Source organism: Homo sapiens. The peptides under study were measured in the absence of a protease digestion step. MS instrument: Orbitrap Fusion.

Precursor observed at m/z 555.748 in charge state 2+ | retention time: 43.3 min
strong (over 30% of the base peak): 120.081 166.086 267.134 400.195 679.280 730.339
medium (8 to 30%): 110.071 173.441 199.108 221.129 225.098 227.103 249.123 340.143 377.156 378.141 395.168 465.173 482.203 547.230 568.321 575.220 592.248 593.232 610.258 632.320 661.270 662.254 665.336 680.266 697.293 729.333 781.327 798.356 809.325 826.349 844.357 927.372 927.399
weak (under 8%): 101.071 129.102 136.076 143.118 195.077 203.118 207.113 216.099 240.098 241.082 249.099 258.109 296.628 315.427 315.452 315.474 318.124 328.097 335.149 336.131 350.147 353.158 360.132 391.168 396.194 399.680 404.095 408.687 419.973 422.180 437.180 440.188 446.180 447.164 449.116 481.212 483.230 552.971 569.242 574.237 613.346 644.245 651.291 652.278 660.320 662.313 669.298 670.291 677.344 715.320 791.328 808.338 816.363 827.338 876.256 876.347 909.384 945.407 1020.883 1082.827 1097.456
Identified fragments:
- y1 +F, 166.09
- y2 +T, 267.13
- b2 +QE, 258.11
- b3 +H, 395.17
- b4 +S, 482.20
- b5 +Q, 610.26
- b6 +S, 697.29
- b7 +F, 844.36
- b8 +T, 945.41
- y2-H2O, 249.12
- y3-H2O, 396.19
- b2-H2O, 240.10
- b2-NH3, 241.08
- b3-H2O, 377.16
- b3-NH3, 378.14
- b4-NH3, 465.17
- b5-H2O, 592.25
- b5-NH3, 593.23
- b5-H2O 2+, 296.63
- b6-H2O, 679.28
- b6-NH3, 680.27
- b6-H2O 2+, 340.14
- b7-H2O, 826.35
- b7-NH3, 827.34
- b8-H2O, 927.40
- a1, 101.07
- a6, 669.30
- a7, 816.36
- precursor-NH3 2+, 547.23
- SQ internal, 216.10
- HS internal, 225.10
- HSQ-H2O internal, 335.15
- HSQ internal, 353.16
- HSQS internal, 440.19
- Imm-H, 110.07
- Imm-F, 120.08
Proposed peptides:
- QEHSQSFTF 99%
Elemental formula: C49H67N13O17
Intensity explained: 54%
Protein: Chaperone Ric-8A (RIC8A, Q9NPQ8)
Taxon: Homo sapiens
Measured neutral mass: 1109.481 Da
Stretches of unproven order: Q1-E2